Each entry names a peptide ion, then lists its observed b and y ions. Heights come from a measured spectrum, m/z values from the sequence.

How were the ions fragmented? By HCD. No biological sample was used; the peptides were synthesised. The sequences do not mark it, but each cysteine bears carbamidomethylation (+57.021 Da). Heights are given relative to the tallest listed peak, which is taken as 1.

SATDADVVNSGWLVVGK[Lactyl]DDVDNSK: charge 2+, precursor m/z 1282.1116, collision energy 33
<peaks>
159.076; 0.112 "b2"
234.145; 0.111 "y2"
375.151; 0.123 "b4"
463.215; 0.207 "y4"
561.215; 0.273 "b6"
660.284; 0.291 "b7"
677.310; 0.179 "y6"
759.352; 0.139 "b8"
792.337; 0.175 "y7"
1049.475; 1.000 "y9"
1148.543; 0.756 "y10"
1247.611; 0.273 "y11"
1360.695; 0.151 "y12"
</peaks>

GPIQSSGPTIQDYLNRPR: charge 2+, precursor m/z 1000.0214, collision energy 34
<peaks>
155.081; 0.438 "b2"
175.119; 0.413 "y1"
268.166; 0.230 "b3"
272.172; 0.336 "y2"
686.870; 0.125 "y11²⁺"
715.381; 0.209 "y12²⁺"
758.897; 0.096 "y13²⁺"
818.463; 1.000 "y6"
866.442; 0.124 "y15²⁺"
938.494; 0.116 "b10"
1061.549; 0.127 "y8"
1181.580; 0.255 "b12"
1372.733; 0.106 "y11"
</peaks>

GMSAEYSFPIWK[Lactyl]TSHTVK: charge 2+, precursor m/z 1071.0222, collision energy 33
<peaks>
147.113; 0.088 "y1"
189.069; 0.053 "b2"
246.181; 0.051 "y2"
276.101; 0.073 "b3"
476.181; 0.075 "b5"
484.288; 0.096 "y4"
571.320; 0.153 "y5"
672.367; 0.226 "y6"
872.484; 0.190 "y7"
1058.563; 0.313 "y8"
1171.647; 0.058 "y9"
1268.700; 1.000 "y10"
1415.768; 0.147 "y11"
1502.800; 0.211 "y12"
1665.864; 0.130 "y13"
</peaks>

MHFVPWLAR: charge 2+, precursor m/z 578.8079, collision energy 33
<peaks>
175.119; 0.165 "y1"
246.156; 0.024 "y2"
269.107; 0.800 "b2"
359.240; 0.017 "y3"
416.175; 0.463 "b3"
513.288; 0.152 "y8²⁺"
515.244; 0.031 "b4"
545.319; 0.019 "y4"
642.372; 0.670 "y5"
741.441; 0.352 "y6"
888.509; 1.000 "y7"
1025.568; 0.073 "y8"
</peaks>

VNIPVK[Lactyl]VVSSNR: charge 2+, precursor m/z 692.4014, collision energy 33
<peaks>
175.119; 0.797 "y1"
214.119; 0.646 "b2"
327.203; 0.179 "b3"
424.255; 0.260 "b4"
463.226; 0.199 "y4"
529.304; 0.199 "y9²⁺"
562.294; 0.249 "y5"
661.363; 0.207 "y6"
861.479; 0.149 "y7"
1057.600; 1.000 "y9"
1170.684; 0.130 "y10"
</peaks>

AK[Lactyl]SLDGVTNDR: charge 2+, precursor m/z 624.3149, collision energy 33
<peaks>
175.119; 0.185 "y1"
272.160; 0.334 "b2"
290.146; 0.013 "y2"
331.167; 0.028 "y6²⁺"
359.193; 0.163 "b3"
404.189; 0.029 "y3"
472.277; 0.005 "b4"
505.237; 0.145 "y4"
588.796; 0.014 "y10²⁺"
604.305; 0.044 "y5"
661.326; 0.444 "y6"
776.353; 0.331 "y7"
889.437; 0.242 "y8"
976.469; 1.000 "y9"
</peaks>

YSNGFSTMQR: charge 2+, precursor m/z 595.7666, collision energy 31
<peaks>
175.119; 0.840 "y1"
251.103; 0.277 "b2"
303.178; 0.193 "y2"
365.146; 0.034 "b3"
422.167; 0.089 "b4"
434.218; 0.301 "y3"
470.719; 0.024 "y8²⁺"
535.266; 0.346 "y4"
622.298; 1.000 "y5"
656.267; 0.006 "b6"
769.366; 0.391 "y6"
826.388; 0.663 "y7"
940.431; 0.494 "y8"
1027.463; 0.424 "y9"
</peaks>

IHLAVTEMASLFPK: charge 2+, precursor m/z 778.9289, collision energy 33
<peaks>
147.113; 0.198 "y1"
244.166; 0.416 "y2"
251.150; 1.000 "b2"
364.234; 0.469 "b3"
391.234; 0.189 "y3"
435.271; 0.182 "b4"
722.387; 0.094 "y13²⁺"
966.508; 0.090 "b9"
1023.518; 0.089 "y9"
1053.540; 0.070 "b10"
1193.623; 0.271 "y11"
1306.708; 0.322 "y12"
</peaks>

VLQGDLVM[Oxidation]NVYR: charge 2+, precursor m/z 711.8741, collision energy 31
<peaks>
175.119; 0.499 "y1"
213.160; 0.779 "b2"
338.182; 0.492 "y2"
341.218; 0.357 "b3"
398.240; 0.039 "b4"
399.202; 0.058 "y6²⁺"
437.251; 0.142 "y3"
455.744; 0.011 "y7²⁺"
513.258; 0.097 "y8²⁺"
513.267; 0.097 "b5"
541.769; 0.010 "y9²⁺"
551.294; 0.430 "y4"
605.798; 0.047 "y10²⁺"
626.351; 0.068 "b6"
662.340; 0.066 "y11²⁺"
698.329; 0.783 "y5"
725.419; 0.011 "b7"
797.397; 0.578 "y6"
872.455; 0.003 "b8"
910.482; 0.359 "y7"
986.498; 0.015 "b9"
1025.508; 0.168 "y8"
1082.530; 1.000 "y9"
1210.589; 0.506 "y10"
1323.673; 0.029 "y11"
</peaks>